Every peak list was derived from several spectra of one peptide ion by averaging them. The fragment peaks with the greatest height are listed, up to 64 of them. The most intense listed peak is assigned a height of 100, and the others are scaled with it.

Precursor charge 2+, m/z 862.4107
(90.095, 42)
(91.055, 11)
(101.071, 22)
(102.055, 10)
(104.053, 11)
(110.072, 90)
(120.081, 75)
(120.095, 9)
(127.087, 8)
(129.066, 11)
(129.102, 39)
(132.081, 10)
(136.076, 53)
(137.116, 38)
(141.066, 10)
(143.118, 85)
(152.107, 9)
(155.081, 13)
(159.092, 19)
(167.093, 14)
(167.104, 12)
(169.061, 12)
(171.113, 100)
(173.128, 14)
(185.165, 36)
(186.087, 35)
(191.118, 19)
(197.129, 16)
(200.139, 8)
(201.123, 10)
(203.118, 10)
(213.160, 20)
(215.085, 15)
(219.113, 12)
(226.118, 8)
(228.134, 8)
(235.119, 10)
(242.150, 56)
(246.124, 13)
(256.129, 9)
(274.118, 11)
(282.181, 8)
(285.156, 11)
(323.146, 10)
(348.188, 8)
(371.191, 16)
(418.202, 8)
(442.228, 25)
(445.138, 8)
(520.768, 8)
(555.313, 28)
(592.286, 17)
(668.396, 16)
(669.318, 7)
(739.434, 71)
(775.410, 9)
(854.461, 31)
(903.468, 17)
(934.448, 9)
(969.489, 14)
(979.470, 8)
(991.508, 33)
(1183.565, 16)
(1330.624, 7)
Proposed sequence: AVAFMM[Carbamidomethyl]DDALLAGER[Carbamidomethyl] (prob. 45%); AVAFM[Carbamidomethyl]MDDALLAGER[Carbamidomethyl] (prob. 15%)
Fragment ions for the first candidate: {"171.113": "b2", "143.118": "a2", "120.081": "imm. F", "242.150": "b3", "442.228": "y8-H2O²⁺", "371.191": "internal LAGE", "104.053": "imm. M", "102.055": "imm. E", "418.202": "y3"}

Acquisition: Species: Escherichia coli. Fragmentation = HCD.